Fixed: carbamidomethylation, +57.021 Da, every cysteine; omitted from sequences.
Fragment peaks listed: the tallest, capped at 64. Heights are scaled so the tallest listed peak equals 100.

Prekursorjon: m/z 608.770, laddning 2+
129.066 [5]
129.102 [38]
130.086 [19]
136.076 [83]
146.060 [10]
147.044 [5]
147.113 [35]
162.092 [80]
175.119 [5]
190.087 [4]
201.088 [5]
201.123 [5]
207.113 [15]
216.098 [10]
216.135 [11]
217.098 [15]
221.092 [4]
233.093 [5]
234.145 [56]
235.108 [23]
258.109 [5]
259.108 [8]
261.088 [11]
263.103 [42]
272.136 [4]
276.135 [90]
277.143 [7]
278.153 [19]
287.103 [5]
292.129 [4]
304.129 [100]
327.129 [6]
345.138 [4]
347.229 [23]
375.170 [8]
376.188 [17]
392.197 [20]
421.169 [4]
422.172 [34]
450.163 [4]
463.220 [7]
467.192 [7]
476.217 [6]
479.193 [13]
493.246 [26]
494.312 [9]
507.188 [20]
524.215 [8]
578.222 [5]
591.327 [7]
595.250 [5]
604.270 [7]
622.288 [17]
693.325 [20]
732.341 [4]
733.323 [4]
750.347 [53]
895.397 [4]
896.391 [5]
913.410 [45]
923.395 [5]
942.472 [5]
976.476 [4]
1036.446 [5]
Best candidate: [Delta:H(2)C(2)]-YNYGAETNMK (moderate)
Observed mass: 1215.525 Da
What each peak is: internal-GA 129.066, y(1)-18 129.102, y(1)-17 130.086, imm Y 136.076, y(1) 147.113, a(1) 162.092, b(1) 190.087, internal-AE 201.088, internal-TN 216.098, internal-YG 221.092, internal-GAE 258.109, a(2) 276.135, y(2) 278.153, b(2)-17 287.103, internal-YGA 292.129, b(2) 304.129, y(3)-17 375.170, y(3) 392.197, internal-YGAE 421.169, b(3)-17 450.163, b(3) 467.192, y(4)-17 476.217, y(4) 493.246, b(4)-17 507.188, b(4) 524.215, b(5)-17 578.222, b(5) 595.250, y(5) 622.288, y(6) 693.325, y(7)-18 732.341, y(7)-17 733.323, y(7) 750.347, y(8)-18 895.397, y(8)-17 896.391, y(8) 913.410

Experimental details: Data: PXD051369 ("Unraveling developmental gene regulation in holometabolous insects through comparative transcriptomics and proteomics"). This one is from Bombyx mori. Experimental condition: material: whole animal; time: egg, freshly laid (white); stage: egg. enzyme=trypsin. Measured on Orbitrap Exploris 480 (HCD).